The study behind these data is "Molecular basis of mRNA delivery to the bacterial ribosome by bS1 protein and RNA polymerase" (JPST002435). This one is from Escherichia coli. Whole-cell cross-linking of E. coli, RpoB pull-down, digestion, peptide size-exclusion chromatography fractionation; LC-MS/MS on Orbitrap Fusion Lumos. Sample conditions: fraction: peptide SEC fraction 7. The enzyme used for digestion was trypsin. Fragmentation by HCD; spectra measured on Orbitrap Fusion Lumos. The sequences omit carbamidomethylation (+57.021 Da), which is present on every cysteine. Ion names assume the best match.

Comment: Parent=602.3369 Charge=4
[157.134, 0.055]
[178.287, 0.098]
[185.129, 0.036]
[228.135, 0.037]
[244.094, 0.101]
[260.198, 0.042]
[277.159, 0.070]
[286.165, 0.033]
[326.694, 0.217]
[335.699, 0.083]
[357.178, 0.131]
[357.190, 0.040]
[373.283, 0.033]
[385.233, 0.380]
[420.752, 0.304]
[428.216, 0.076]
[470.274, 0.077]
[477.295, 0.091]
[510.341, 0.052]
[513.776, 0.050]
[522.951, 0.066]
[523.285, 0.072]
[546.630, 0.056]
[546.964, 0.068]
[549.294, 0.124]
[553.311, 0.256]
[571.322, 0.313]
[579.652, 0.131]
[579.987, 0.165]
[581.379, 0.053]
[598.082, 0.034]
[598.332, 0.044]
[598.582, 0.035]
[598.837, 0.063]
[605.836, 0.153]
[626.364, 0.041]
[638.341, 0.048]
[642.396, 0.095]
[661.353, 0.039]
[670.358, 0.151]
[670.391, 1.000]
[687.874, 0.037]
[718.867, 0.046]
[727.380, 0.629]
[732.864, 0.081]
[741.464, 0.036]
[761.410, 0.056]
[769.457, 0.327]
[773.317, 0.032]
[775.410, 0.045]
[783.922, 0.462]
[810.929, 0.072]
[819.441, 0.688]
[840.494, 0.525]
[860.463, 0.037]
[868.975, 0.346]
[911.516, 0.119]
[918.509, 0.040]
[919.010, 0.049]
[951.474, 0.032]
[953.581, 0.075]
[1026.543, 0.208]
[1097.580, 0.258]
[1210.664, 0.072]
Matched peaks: y2 +LK 260.198, y3 +L 373.283, y4 +H 510.341, y5 +A 581.379, y9 911.516, y10 +D 1026.543, y10(2+) 513.776, y11 +A 1097.580, y11(2+) 549.294, y12 +L 1210.664, y12(2+) 605.836, y13(2+) +E 670.358, y14(2+) +N 727.380, y15(3+) +I 522.951, y16(3+) +A 546.630, y17(2+) +V 868.975, y17(3+) 579.652, y18(2+) +V 918.509, b3 +RAE 357.190, b4 +I 470.274, b5 +T 571.322, b5(2+) 286.165, b6 +V 670.391, b6(2+) 335.699, b7 +V 769.457, b7(2+) 385.233, b8 +A 840.494, b8(2+) 420.752, b9 +I 953.581, b9(2+) 477.295, b11(2+) +NE 598.837, y13-H2O(2+) 661.353, y14-NH3(2+) 718.867, y17-NH3(2+) 860.463, b5-H2O 553.311, b5-H2O(2+) 277.159, b6-H2O(2+) 326.694, b15-NH3(2+) 775.410, b16-NH3(2+) 810.929, a6 642.396, a7 741.464, precursor-NH3(4+) 598.082, internal AI-CO 157.134, internal AI 185.129, internal IN 228.135, internal NE 244.094, internal INE 357.178, internal AINE 428.216, y15(3+)+i 523.285, y16(3+)+i 546.964, y17(3+)+i 579.987, precursor-NH3(4+)+i 598.332, precursor-NH3(4+)+2i 598.582, y18(2+)+i 919.010
Leading candidate: RAEITVVAINELADAAGMAHLLK, probability 0.99
Precursor error: +3.5 ppm; Backbone bonds with an ion: 16 of 22; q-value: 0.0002; Source protein: D-erythrose-4-phosphate dehydrogenase (epd, P0A9B8); Protein's organism: Escherichia coli; Order not fixed by the main ion series: R1-E3, A15-M18, L22-K23